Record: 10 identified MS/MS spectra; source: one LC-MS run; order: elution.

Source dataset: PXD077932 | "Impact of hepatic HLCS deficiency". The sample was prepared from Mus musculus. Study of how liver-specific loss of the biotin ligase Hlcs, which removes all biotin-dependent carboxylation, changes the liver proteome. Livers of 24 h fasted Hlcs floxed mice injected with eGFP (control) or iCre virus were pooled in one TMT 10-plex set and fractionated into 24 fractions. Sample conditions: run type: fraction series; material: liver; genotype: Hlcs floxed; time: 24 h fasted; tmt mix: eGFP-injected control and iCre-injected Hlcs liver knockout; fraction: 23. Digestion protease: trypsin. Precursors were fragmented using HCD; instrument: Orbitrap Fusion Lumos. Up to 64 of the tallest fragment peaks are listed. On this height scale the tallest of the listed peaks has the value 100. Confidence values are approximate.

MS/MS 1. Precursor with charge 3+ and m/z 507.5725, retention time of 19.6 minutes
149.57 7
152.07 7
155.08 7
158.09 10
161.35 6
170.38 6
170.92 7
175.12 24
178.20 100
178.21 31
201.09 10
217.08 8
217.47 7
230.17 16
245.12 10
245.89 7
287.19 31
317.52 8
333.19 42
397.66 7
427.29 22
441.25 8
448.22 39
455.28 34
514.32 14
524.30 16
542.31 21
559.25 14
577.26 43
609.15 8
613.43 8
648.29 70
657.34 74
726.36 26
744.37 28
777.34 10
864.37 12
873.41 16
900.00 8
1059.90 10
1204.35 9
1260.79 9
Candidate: (tmt)-GPASDSEAEDASR
Chance of being right: 99%
Modifications: a TMT 6/10/11-plex tag on the N-terminus
Formula: C57[13C]4H98N17[15N]O27
Precursor mass error: +0.2 ppm
Protein: Protein IWS1 homolog (Iws1, Q8C1D8)
Marked peaks:
158.09,y1-NH3
175.12,y1
201.09,EA internal
217.08,SE internal
230.17,cleaved tag
245.12,y2-NH3
287.19,b1
333.19,y3
427.29,a3
448.22,y4
455.28,b3
514.32,a4
524.30,b4-H2O
542.31,b4
559.25,y5-H2O
577.26,y5
648.29,y6
657.34,b5
726.36,b6-H2O
744.37,b6
777.34,y7
864.37,y8
873.41,b7

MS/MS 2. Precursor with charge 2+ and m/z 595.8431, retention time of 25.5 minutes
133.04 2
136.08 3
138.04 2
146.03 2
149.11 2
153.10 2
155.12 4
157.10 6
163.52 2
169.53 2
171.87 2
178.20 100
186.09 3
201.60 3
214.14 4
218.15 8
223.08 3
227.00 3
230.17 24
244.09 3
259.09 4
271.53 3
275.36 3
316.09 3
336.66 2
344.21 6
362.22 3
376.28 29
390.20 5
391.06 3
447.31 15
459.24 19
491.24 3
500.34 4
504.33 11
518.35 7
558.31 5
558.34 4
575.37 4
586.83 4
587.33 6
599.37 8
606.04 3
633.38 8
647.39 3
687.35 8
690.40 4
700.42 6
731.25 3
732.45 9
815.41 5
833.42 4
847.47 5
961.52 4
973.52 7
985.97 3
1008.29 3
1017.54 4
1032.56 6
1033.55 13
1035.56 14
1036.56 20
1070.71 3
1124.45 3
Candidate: (tmt)-NDVEGAK(tmt)
Chance of being right: 99%
Modifications: a TMT 6/10/11-plex tag on the N-terminus and a TMT 6/10/11-plex tag on K7
Formula: C45[13C]8H89N11[15N]2O17
Precursor mass error: +0.7 ppm
Protein: Coiled-coil and C2 domain-containing protein 1A (Cc2d1a, Q8K1A6)
Marked peaks:
230.17,cleaved tag
344.21,b1
376.28,y1
447.31,y2
459.24,b2
504.33,y3
558.31,b3
586.83,parent-H2O 2+
587.33,parent-NH3 2+
633.38,y4
687.35,b4
732.45,y5
815.41,b6
847.47,y6

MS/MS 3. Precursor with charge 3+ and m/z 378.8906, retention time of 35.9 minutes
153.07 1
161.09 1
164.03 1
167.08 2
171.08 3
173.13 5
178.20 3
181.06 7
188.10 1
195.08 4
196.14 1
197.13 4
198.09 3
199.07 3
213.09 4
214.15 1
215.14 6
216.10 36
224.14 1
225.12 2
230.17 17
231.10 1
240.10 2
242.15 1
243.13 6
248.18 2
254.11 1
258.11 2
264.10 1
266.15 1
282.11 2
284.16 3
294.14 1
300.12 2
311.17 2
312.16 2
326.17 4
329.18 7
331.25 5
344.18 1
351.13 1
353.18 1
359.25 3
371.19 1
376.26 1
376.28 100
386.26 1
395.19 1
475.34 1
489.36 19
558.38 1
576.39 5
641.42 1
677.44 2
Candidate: (ac)-SQLSSTLK(tmt)
Chance of being right: 98%
Modifications: acetylation on the N-terminus and a TMT 6/10/11-plex tag on K8
Formula: C46[13C]4H88N11[15N]O17
Precursor mass error: +0.4 ppm
Protein: Ubiquitin carboxyl-terminal hydrolase 2 (Usp2, O88623)
Marked peaks:
197.13,TL-H2O internal
214.15,QL-CO internal
215.14,TL internal
230.17,cleaved tag
240.10,b2-H2O
242.15,QL internal
258.11,b2
311.17,QLS-H2O internal
329.18,QLS internal
353.18,b3-H2O
359.25,y1-NH3
371.19,b3
376.28,y1
489.36,y2
677.44,y4

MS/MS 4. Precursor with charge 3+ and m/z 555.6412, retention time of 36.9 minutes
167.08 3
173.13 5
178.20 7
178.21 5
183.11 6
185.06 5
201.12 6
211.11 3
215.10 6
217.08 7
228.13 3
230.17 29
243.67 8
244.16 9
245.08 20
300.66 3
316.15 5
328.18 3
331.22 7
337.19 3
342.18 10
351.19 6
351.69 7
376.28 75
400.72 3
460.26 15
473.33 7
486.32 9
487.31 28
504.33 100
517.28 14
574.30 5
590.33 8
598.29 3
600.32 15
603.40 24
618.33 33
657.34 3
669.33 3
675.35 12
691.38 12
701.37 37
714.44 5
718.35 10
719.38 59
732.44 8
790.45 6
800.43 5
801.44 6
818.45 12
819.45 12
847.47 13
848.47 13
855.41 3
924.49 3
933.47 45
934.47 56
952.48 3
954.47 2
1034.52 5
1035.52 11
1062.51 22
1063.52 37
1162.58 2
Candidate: (tmt)-TEGTTVDEVQK(tmt)
Chance of being right: 99%
Modifications: a TMT 6/10/11-plex tag on the N-terminus and a TMT 6/10/11-plex tag on K11
Formula: C65[13C]8H123N15[15N]2O26
Precursor mass error: -1.0 ppm
Protein: Complement component C8 alpha chain (C8a, Q8K182)
Marked peaks:
173.13,TV-CO internal
183.11,TV-H2O internal
201.12,TV internal
215.10,VD internal
217.08,DE-CO internal
228.13,VQ internal
230.17,cleaved tag
244.16,y2-NH3 2+
245.08,DE internal
316.15,TVD internal
331.22,b1
376.28,y1
460.26,b2
486.32,y2-H2O
487.31,y2-NH3
504.33,y2
517.28,b3
590.33,a4
600.32,b4-H2O
603.40,y3
618.33,b4
691.38,a5
701.37,b5-H2O
714.44,y4-H2O
719.38,b5
732.44,y4
790.45,a6
800.43,b6-H2O
818.45,b6
819.45,b6 isotope
847.47,y5
848.47,y5 isotope
933.47,b7
1034.52,a8
1062.51,b8

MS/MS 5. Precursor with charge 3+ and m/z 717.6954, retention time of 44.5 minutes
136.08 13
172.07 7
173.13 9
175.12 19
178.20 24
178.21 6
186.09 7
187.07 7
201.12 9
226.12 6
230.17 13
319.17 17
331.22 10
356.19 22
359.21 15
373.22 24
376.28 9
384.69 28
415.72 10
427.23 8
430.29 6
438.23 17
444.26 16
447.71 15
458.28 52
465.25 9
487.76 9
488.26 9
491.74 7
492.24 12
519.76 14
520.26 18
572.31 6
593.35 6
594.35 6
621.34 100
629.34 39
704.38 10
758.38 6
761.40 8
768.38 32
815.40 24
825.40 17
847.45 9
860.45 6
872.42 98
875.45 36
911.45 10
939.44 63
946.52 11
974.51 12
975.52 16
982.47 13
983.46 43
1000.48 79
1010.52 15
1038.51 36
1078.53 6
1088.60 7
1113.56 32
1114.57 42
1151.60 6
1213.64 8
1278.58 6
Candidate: (tmt)-EVYM(ox)GNVIQGGEGQAPTR
Chance of being right: 99%
Modifications: a TMT 6/10/11-plex tag on the N-terminus and oxidation on M4
Formula: C88[13C]4H148N25[15N]O31S
Precursor mass error: +0.7 ppm
Protein: Acetyl-CoA acetyltransferase, mitochondrial (Acat1, Q8QZT1)
Marked peaks:
136.08,Imm-Y
172.07,GN internal
175.12,y1
186.09,QG internal
187.07,GE internal
230.17,cleaved tag
331.22,a1
356.19,y3-NH3
359.21,b1
373.22,y3
427.23,y4-NH3
430.29,a2
444.26,y4
458.28,b2
491.74,y10-H2O 2+
572.31,y5
593.35,a3
621.34,b3
629.34,y6
704.38,b4-CH4SO
758.38,y7
761.40,b5-CH4SO
768.38,b4
815.40,y8
825.40,b5
872.42,y9
875.45,b6-CH4SO
911.45,a6
939.44,b6
974.51,b7-CH4SO
982.47,y10-H2O
983.46,y10-NH3
1000.48,y10
1010.52,a7
1038.51,b7
1113.56,y11
1114.57,y11 isotope
1151.60,b8

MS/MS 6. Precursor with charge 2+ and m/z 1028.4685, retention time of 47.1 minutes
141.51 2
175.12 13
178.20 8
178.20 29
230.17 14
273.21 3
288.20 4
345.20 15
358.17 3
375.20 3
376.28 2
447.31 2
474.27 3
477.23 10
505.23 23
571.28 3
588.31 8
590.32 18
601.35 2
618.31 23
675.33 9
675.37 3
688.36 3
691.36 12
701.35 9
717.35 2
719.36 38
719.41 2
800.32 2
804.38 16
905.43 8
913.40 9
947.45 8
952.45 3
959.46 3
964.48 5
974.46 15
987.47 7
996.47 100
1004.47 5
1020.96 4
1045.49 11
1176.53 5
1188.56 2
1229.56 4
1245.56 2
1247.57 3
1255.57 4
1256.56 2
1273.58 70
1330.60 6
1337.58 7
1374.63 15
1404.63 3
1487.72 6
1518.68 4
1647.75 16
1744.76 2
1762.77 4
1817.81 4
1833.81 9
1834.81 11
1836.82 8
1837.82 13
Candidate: (tmt)-DC(cam)LTPMGM(ox)TSENVAER
Chance of being right: 99%
Modifications: a TMT 6/10/11-plex tag on the N-terminus, carbamidomethylation on C2 and oxidation on M8
Formula: C79[13C]4H139N22[15N]O31S3
Precursor mass error: -2.4 ppm
Protein: 3-ketoacyl-CoA thiolase A, peroxisomal (Acaa1a, Q921H8)
Marked peaks:
175.12,y1
230.17,cleaved tag
345.20,b1
358.17,y3-NH3
375.20,y3
474.27,y4
477.23,a2
505.23,b2
571.28,y5-NH3
588.31,y5
590.32,a3
618.31,b3
691.36,a4
701.35,b4-H2O
717.35,y6
719.36,b4
804.38,y7
905.43,y8
947.45,b6
996.47,parent-CH4SO 2+
1004.47,b7
1045.49,y10-CH4SO
1176.53,y11-CH4SO
1188.56,b9-CH4SO
1273.58,y12-CH4SO
1337.58,y12
1374.63,y13-CH4SO
1404.63,b11-CH4SO
1487.72,y14-CH4SO
1518.68,b12-CH4SO
1647.75,y15-CH4SO

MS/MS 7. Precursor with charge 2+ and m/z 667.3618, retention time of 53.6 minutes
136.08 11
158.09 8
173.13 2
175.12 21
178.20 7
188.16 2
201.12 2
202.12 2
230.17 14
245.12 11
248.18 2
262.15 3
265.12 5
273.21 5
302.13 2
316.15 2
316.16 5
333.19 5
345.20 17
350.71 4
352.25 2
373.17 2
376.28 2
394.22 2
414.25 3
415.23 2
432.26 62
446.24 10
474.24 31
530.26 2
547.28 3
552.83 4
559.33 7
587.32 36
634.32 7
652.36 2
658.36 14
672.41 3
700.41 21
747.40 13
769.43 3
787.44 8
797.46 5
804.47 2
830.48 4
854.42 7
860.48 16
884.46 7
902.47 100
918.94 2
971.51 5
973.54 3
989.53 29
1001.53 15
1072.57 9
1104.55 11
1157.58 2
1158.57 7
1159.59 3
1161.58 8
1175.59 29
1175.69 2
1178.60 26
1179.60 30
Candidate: (tmt)-DEILSDVASR
Chance of being right: 99%
Modifications: a TMT 6/10/11-plex tag on the N-terminus
Formula: C53[13C]4H97N14[15N]O21
Precursor mass error: +0.2 ppm
Protein: Cysteine protease ATG4B (Atg4b, Q8BGE6)
Marked peaks:
158.09,y1-NH3
173.13,LS-CO internal
175.12,y1
201.12,LS internal
230.17,cleaved tag
245.12,y2-NH3
262.15,y2
302.13,SDV internal
316.15,LSD internal
316.16,y3-NH3
333.19,y3
345.20,b1
373.17,SDVA internal
414.25,y4-H2O
415.23,y4-NH3
432.26,y4
446.24,a2
474.24,b2
530.26,y5-NH3
547.28,y5
559.33,a3
587.32,b3
634.32,y6
658.36,parent-H2O 2+
672.41,a4
700.41,b4
747.40,y7
769.43,b5-H2O
787.44,b5
860.48,y8
884.46,b6-H2O
902.47,b6
971.51,y9-H2O
973.54,a7
989.53,y9
1001.53,b7
1072.57,b8

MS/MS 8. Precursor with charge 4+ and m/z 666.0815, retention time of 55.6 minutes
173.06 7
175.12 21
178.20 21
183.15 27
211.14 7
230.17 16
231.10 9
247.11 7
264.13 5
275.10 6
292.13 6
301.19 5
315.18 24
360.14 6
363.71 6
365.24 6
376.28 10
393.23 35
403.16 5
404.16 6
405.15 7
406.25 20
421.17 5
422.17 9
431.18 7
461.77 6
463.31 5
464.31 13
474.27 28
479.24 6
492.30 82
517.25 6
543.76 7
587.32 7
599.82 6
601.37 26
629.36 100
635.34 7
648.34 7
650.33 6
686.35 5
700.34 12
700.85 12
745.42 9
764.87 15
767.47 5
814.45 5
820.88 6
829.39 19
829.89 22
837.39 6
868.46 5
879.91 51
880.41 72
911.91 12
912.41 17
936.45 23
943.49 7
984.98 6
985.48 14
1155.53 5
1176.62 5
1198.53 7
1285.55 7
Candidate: (tmt)-YVHPLTEEAIEEM(ox)ERDGLER
Chance of being right: 90%
Modifications: a TMT 6/10/11-plex tag on the N-terminus and oxidation on M13
Formula: C111[13C]4H182N29[15N]O40S
Precursor mass error: +0.5 ppm
Protein: Ferrochelatase, mitochondrial (Fech, P22315)
Marked peaks:
175.12,y1
230.17,cleaved tag
315.18,b3 2+
360.14,TEE internal
363.71,b4 2+
365.24,a1
393.23,b1
431.18,TEEA internal
461.77,b6-H2O 2+
464.31,a2
474.27,y4
492.30,b2
599.82,b8 2+
601.37,a3
629.36,b3
635.34,b9 2+
879.91,y15-CH4SO 2+
880.41,y15-CH4SO 2+ isotope
911.91,y15 2+
912.41,y15 2+ isotope

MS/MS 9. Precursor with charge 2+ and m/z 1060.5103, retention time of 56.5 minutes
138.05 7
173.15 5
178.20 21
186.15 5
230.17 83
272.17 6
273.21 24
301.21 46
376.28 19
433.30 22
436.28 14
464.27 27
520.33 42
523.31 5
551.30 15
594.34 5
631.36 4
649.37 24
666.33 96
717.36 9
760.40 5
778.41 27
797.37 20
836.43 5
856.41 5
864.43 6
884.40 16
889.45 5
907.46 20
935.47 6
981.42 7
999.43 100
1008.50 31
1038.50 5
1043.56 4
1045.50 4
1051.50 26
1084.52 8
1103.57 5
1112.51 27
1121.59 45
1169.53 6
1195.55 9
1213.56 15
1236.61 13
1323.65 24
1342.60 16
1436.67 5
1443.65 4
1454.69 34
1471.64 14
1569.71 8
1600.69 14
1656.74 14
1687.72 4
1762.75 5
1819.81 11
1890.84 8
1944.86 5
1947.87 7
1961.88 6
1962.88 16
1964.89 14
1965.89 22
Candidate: (tmt)-AYSDMSDLTEEESGK(tmt)
Chance of being right: 99%
Modifications: a TMT 6/10/11-plex tag on the N-terminus and a TMT 6/10/11-plex tag on K15
Formula: C83[13C]8H144N18[15N]2O35S
Precursor mass error: +1.3 ppm
Protein: Regulator of microtubule dynamics protein 3 (Rmdn3, Q3UJU9)
Marked peaks:
230.17,cleaved tag
273.21,a1
301.21,b1
376.28,y1
433.30,y2
436.28,a2
464.27,b2
520.33,y3
523.31,a3
551.30,b3
631.36,y4-H2O
649.37,y4
666.33,b4
760.40,y5-H2O
778.41,y5
797.37,b5
856.41,a6
884.40,b6
889.45,y6-H2O
907.46,y6
981.42,b7-H2O
999.43,b7
1008.50,y7
1051.50,parent-H2O 2+
1084.52,a8
1103.57,y8-H2O
1112.51,b8
1121.59,y8
1195.55,b9-H2O
1213.56,b9
1236.61,y9
1323.65,y10
1342.60,b10
1436.67,y11-H2O
1443.65,a11
1454.69,y11
1471.64,b11
1569.71,y12
1600.69,b12
1656.74,y13
1687.72,b13
1819.81,y14

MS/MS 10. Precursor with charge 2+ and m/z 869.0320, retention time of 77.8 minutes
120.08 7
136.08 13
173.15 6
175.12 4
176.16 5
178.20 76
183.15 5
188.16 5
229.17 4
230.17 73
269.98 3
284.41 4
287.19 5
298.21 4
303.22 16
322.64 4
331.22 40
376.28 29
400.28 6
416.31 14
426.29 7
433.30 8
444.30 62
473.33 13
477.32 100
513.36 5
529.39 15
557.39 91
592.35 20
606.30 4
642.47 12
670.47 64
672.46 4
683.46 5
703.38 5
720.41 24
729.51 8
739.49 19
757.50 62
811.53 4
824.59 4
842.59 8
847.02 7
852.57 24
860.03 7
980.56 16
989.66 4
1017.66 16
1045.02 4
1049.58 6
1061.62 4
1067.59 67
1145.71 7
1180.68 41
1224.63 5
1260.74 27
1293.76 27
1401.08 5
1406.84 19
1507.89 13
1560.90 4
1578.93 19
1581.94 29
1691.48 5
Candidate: (tmt)-TLLLSIFQDTK(tmt)
Chance of being right: 99%
Modifications: a TMT 6/10/11-plex tag on the N-terminus and a TMT 6/10/11-plex tag on K11
Formula: C75[13C]8H139N15[15N]2O22
Precursor mass error: +0.3 ppm
Protein: ERO1-like protein beta (Ero1b, Q8R2E9)
Marked peaks:
120.08,Imm-F
230.17,cleaved tag
303.22,a1
331.22,b1
376.28,y1
416.31,a2
426.29,b2-H2O
444.30,b2
477.32,y2
529.39,a3
557.39,b3
592.35,y3
642.47,a4
670.47,b4
703.38,y4-NH3
720.41,y4
729.51,a5
739.49,b5-H2O
757.50,b5
852.57,b6-H2O
860.03,parent-H2O 2+
980.56,y6
989.66,a7
1017.66,b7
1049.58,y7-H2O
1067.59,y7
1145.71,b8
1180.68,y8
1260.74,b9
1293.76,y9
1406.84,y10